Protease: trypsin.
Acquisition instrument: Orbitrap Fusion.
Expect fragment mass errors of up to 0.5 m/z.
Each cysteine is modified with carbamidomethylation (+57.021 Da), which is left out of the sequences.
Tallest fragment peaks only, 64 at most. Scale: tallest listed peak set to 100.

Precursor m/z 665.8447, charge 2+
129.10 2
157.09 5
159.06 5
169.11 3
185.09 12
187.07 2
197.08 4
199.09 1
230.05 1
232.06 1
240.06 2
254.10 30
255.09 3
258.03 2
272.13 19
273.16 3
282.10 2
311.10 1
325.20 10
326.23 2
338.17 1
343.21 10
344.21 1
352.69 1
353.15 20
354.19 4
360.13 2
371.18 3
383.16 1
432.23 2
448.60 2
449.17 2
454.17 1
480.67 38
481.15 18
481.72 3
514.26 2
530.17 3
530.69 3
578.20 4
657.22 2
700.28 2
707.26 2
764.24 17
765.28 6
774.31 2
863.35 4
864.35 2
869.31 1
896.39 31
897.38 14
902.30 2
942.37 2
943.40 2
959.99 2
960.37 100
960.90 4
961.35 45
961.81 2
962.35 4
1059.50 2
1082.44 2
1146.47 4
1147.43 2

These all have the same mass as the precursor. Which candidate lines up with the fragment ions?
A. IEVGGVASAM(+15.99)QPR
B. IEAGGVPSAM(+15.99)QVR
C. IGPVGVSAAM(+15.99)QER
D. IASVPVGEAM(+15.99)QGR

Answer: D (IASVPVGEAM(+15.99)QGR). A count of matched b and y ions gives 3 for A, 5 for B, 2 for C and 17 for D.

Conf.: high
Assignments: y9 960.37, y9^2+ 480.67, b3-H2O 254.10, b4-H2O 353.15, b3 272.13, y7 764.24, b2 185.09, a4 343.21, y7 isotope 765.28, y11 1146.47, y5 578.20, y8 863.35, b4 371.18, y10^2+ 530.17, y9-H2O 942.37, y8 isotope 864.35, y11 isotope 1147.43, y3 360.13, y2 232.06